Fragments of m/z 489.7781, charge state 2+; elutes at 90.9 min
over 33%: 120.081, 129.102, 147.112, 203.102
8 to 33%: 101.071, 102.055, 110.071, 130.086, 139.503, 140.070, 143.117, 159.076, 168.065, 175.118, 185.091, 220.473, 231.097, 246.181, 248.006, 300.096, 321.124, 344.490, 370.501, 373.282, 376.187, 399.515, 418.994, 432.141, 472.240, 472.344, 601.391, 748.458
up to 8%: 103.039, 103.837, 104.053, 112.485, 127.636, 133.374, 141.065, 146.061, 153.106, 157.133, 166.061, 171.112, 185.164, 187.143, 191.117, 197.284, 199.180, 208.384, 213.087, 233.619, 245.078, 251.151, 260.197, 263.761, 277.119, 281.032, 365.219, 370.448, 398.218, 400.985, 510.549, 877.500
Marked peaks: none
Peptide call: unidentified
Neutral mass: 977.542 Da

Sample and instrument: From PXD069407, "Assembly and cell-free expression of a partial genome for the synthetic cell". Sample details: material: cell-free expression reaction (PURE system); time: 16 h at 37 °C; extract: tryptic digest. Protease: trypsin. Instrument: Q Exactive.